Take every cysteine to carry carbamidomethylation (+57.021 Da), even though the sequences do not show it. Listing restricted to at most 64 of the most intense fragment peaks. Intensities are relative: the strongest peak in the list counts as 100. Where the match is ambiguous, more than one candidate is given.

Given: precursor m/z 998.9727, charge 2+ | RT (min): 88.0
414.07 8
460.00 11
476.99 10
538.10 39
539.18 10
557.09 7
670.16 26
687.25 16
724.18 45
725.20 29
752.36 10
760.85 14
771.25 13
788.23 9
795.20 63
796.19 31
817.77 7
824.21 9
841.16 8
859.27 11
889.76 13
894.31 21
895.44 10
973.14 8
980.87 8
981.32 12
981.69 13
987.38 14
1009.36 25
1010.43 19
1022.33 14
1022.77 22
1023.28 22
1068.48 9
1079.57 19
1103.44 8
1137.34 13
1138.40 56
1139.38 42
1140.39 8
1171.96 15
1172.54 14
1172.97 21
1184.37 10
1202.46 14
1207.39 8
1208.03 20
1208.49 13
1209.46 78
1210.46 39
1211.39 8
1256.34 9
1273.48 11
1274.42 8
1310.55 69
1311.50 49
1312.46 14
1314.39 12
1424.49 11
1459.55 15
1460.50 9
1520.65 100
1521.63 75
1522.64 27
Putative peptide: FASGNPITAEDVAWSFER
Conf.: 0.99
Modifications: none
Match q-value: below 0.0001
Observed mass: 1995.931 Da
Order not shown by the fragments: F1-A2, S3-G4, P6-I7, S15-R18
Ions assigned:
538.10	y4
724.18	y5
795.20	y6
894.31	y7
1009.36	y8
1138.40	y9
1209.46	y10
1310.55	y11
1520.65	y13
760.85	y13²⁺
817.77	y14²⁺
889.76	y16²⁺
476.99	b5
687.25	b7
788.23	b8
859.27	b9
1103.44	b11
1202.46	b12
1273.48	b13
1459.55	b14
460.00	b5-NH3
557.09	b6-NH3
670.16	b7-NH3
771.25	b8-NH3
1184.37	b12-H2O
539.18	y4+i
796.19	y6+i
895.44	y7+i
1010.43	y8+i
1139.38	y9+i
1210.46	y10+i
1274.42	b13+i
1311.50	y11+i
1460.50	b14+i
1521.63	y13+i

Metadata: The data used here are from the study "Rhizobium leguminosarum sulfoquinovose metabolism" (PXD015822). Species: Rhizobium cf. leguminosarum. Sample details: material: whole cell lysate; treatment: sulfoquinovose. The protease used was trypsin. Fragmentation by CID; spectra measured on LTQ Orbitrap Elite. Expect fragment mass errors of up to 0.5 m/z.